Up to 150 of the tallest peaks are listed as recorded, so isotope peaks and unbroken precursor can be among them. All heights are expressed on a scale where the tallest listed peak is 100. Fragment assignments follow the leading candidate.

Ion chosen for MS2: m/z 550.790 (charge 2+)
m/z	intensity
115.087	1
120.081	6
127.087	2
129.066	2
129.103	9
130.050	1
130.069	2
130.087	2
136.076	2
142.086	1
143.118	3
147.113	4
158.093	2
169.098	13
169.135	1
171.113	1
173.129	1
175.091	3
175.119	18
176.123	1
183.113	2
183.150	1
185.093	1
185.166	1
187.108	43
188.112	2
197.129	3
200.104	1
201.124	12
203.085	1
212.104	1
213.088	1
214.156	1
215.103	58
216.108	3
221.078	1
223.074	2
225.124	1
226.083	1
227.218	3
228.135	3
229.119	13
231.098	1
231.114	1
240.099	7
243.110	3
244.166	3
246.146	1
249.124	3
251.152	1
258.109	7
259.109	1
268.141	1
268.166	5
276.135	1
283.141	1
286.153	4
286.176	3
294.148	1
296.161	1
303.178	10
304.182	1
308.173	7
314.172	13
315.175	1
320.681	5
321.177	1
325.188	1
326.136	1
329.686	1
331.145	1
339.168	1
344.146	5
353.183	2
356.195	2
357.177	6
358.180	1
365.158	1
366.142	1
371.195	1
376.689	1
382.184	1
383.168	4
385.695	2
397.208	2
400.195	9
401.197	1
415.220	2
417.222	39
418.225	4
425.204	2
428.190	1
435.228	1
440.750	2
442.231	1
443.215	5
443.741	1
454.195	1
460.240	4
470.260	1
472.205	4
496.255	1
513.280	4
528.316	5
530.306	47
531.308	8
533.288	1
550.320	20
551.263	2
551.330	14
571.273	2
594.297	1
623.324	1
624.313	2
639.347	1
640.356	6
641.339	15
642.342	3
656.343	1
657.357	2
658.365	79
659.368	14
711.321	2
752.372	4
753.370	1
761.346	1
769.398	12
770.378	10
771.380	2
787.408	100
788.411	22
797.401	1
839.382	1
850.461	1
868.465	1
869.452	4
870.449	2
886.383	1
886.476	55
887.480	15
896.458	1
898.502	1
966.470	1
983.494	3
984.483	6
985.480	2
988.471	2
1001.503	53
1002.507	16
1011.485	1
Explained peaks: 787.408 y6+, 658.365 y5+, 215.103 b2+, 886.476 y7+, 1001.503 y8+, 530.306 y4+, 187.108 a2+, 417.222 y3+, 788.411 y6+ isotope, 175.119 y1+, 1002.507 y8+ isotope, 641.339 y5-NH3+, 887.480 y7+ isotope, 659.368 y5+ isotope, 229.119 int. VE, 314.172 b3+, 769.398 y6-H2O+, 201.124 int. VE-CO, 303.178 y2+, 770.378 y6-NH3+, 400.195 y3-NH3+, 531.308 y4+ isotope, 258.109 int. EQ, 240.099 int. EQ-H2O, 984.483 y8-NH3+, 357.177 int. VEQ, 344.146 int. DVE, 443.215 b4+, 472.205 int. DVEQ, 418.225 y3+ isotope, 286.153 y2-NH3+, 513.280 y4-NH3+, 869.452 y7-NH3+, 228.135 int. IN, 983.494 y8-H2O+, 216.108 b2+ isotope, 286.176 a3+, 642.342 y5-NH3+ isotope, 243.110 int. NQ, 571.273 b5+, 771.380 y6-NH3+ isotope, 158.093 y1-NH3+, 415.220 a4+, 385.695 y6-NH3++, 188.112 a2+ isotope, 353.183 int. EQI-H2O, 985.480 y8-NH3+ isotope, 356.195 int. QIN, 425.204 b4-H2O+, 870.449 y7-NH3+ isotope, 329.686 y5++, 371.195 int. EQI, 176.123 y1+ isotope, 443.741 y7++, 435.228 y7-NH3++, 401.197 y3-NH3+ isotope, 339.168 int. VEQ-H2O, 315.175 b3+ isotope, 868.465 y7-H2O+, 470.260 int. VEQI, 296.161 b3-H2O+, 326.136 int. DVE-H2O, 358.180 int. VEQ isotope, 304.182 y2+ isotope
Match: VDVEQINQR
Confidence in the match: confident
Matched intensity: 79%
Cleavages seen: 8 of 8
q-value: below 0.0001
Protein: Eukaryotic translation initiation factor 4 gamma 1a isoform X1 (eif4g1a, A0A8M3B020)
Species: Danio rerio
Precursor neutral mass: 1099.565 Da

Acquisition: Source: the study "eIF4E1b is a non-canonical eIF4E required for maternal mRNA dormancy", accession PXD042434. Source organism: Danio rerio. Digested with trypsin. Peptide fragmentation: HCD.